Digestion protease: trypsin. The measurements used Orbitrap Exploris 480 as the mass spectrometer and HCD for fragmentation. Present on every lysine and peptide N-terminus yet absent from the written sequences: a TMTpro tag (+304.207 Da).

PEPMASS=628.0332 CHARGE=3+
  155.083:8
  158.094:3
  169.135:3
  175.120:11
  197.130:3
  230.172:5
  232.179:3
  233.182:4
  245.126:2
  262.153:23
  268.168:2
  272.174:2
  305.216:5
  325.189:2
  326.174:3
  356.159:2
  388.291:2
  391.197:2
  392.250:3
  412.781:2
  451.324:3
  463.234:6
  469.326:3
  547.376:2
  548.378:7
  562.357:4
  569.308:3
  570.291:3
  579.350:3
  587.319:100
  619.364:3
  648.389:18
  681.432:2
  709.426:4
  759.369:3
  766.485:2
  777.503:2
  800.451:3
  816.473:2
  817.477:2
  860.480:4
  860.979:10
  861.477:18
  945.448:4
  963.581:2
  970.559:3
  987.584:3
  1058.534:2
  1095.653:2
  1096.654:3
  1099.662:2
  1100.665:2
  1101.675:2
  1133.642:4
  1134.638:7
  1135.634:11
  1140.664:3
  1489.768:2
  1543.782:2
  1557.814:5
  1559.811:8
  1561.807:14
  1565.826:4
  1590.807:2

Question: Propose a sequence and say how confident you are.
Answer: SKLWGDPVESR, probability 0.99

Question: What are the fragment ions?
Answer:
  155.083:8 ?
  158.094:3 y1-NH3
  169.135:3 PV-CO internal
  175.120:11 y1
  197.130:3 PV internal
  230.172:5 ?
  232.179:3 ?
  233.182:4 ?
  245.126:2 y2-NH3
  262.153:23 y2
  268.168:2 ?
  272.174:2 ?
  305.216:5 intact tag
  325.189:2 ?
  326.174:3 PVE internal
  356.159:2 ?
  388.291:2 ?
  391.197:2 y3
  392.250:3 b1
  412.781:2 b2++
  451.324:3 ?
  463.234:6 ?
  469.326:3 b3++
  547.376:2 ?
  548.378:7 ?
  562.357:4 ?
  569.308:3 y5-H2O
  570.291:3 y5-NH3
  579.350:3 ?
  587.319:100 y5
  619.364:3 ?
  648.389:18 b6++
  681.432:2 ?
  709.426:4 ?
  759.369:3 y7
  766.485:2 ?
  777.503:2 ?
  800.451:3 ?
  816.473:2 ?
  817.477:2 ?
  860.480:4 ?
  860.979:10 ?
  861.477:18 ?
  945.448:4 y8
  963.581:2 ?
  970.559:3 ?
  987.584:3 ?
  1058.534:2 y9
  1095.653:2 ?
  1096.654:3 ?
  1099.662:2 ?
  1100.665:2 ?
  1101.675:2 ?
  1133.642:4 ?
  1134.638:7 ?
  1135.634:11 ?
  1140.664:3 ?
  1489.768:2 ?
  1543.782:2 ?
  1557.814:5 ?
  1559.811:8 ?
  1561.807:14 ?
  1565.826:4 ?
  1590.807:2 ?

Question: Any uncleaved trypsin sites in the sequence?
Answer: 1; cleavage was missed after K2.